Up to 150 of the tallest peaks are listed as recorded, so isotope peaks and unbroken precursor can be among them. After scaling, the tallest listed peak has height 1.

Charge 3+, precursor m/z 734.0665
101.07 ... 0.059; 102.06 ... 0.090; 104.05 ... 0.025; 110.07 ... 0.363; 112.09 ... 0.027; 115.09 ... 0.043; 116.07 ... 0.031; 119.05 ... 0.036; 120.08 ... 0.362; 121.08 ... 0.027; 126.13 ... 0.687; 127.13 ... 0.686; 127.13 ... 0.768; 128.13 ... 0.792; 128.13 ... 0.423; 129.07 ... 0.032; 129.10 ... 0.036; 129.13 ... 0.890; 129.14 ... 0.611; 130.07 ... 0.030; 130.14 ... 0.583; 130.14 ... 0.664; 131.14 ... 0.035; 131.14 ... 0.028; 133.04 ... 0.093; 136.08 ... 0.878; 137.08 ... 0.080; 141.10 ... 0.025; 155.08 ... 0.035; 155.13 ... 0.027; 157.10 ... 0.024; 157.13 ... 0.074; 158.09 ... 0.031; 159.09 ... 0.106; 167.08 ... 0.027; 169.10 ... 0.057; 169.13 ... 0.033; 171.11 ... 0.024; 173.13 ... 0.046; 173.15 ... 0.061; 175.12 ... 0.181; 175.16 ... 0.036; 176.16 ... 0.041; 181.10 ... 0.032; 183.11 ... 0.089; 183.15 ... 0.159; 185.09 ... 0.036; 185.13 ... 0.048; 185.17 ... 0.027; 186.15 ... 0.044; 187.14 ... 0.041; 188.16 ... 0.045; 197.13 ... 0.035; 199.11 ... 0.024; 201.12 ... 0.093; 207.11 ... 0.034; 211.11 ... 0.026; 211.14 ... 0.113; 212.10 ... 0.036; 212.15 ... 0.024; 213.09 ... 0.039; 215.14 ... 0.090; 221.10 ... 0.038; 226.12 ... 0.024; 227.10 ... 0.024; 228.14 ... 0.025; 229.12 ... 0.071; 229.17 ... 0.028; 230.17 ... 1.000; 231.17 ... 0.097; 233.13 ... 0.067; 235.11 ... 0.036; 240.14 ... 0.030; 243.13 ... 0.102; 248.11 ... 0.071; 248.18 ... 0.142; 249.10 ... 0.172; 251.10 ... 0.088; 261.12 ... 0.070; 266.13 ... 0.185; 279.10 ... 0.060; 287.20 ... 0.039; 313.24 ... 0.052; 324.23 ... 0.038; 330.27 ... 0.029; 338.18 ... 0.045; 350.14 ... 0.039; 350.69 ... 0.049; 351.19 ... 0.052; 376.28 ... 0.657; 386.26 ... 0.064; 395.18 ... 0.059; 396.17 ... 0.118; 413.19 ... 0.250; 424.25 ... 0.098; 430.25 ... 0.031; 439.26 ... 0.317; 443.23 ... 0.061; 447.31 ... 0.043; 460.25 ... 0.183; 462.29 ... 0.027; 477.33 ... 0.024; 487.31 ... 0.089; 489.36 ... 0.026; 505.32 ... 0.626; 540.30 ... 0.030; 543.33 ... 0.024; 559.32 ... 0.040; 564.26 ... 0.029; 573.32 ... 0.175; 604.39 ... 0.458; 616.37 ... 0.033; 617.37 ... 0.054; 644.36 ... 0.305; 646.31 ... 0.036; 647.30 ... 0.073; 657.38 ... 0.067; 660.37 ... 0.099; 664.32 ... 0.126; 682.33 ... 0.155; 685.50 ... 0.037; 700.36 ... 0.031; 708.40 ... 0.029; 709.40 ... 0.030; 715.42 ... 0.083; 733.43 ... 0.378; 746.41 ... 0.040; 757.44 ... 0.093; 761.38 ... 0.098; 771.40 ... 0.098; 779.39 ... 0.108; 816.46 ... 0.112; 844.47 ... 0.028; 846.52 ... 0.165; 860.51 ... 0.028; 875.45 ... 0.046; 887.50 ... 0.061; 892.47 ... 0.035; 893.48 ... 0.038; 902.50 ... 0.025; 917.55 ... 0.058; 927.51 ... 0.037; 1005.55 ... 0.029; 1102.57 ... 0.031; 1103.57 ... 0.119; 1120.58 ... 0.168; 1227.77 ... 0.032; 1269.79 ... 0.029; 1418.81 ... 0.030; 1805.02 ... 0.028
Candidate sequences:
1. QHFPATPLLDYALEVEK(+229.16) (prob. 0.99)
Modifications: a TMT 6/10/11-plex tag on K17
Monoisotopic mass: 2199.1779 Da
Backbone bonds with an ion: 12 of 16
Protein match: ATP-citrate synthase (ACLY, P53396)
Location: 996-1012
Peak labels:
a1 101.07
imm(E) 102.06
imm(H) 110.07
imm(F) 120.08
imm(F) 13C 121.08
tag reporter 126.13
tag reporter 127.13
tag reporter 127.13
tag reporter 128.13
tag reporter 128.13
tag reporter 129.13
tag reporter 129.14
tag reporter 130.14
tag reporter 130.14
tag reporter 131.14
tag reporter 131.14
imm(Y) 136.08
imm(Y) 13C 137.08
int(PA-CO) 141.10
int(AL-CO) 157.13
int(PA) 169.10
int(TP-CO) 171.11
int(TP-H2O) 181.10
int(PL-CO) 183.15
int(AL) 185.13
int(TP) 199.11
int(LD-CO) 201.12
int(YA-CO) 207.11
int(PL) 211.14
int(PL) 13C 212.15
int(LE-CO) 215.14
int(LD) 229.12
whole tag 230.17
whole tag 13C 231.17
int(YA) 235.11
int(LE) 243.13
b2-H2O 248.11
b2-NH3 249.10
int(DY-CO) 251.10
b2 266.13
int(DY) 279.10
int(PLL) 324.23
int(DYA) 350.14
y1 376.28
b3-H2O 395.18
b3-NH3 396.17
b3 413.19
int(PLLD) 439.26
y2-H2O 487.31
y2 505.32
b5-NH3 564.26
y3 604.39
b6-H2O 664.32
b6 682.33
y4-H2O 715.42
b7-H2O 761.38
b7 779.39
y5 846.52
b8-NH3 875.45
b8 892.47
b8 13C 893.48
y6 917.55
b9 1005.55
b10-H2O 1102.57
b10 1120.58

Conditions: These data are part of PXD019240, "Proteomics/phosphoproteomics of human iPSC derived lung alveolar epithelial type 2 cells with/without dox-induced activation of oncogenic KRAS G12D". Sample organism: Homo sapiens. The sample: strain: iPSC line with NKX2-1 GFP and SFTPC tdTomato reporters; material: iPSC-derived alveolar epithelial type 2 cells; genotype: doxycycline-inducible KRAS G12D in AAVS1; extract: whole proteome; tmt mix: doxycycline vs vehicle. Protease: trypsin. The instrument used was Q Exactive HF-X. The software merged each recognised isotope cluster into one peak at charge 1.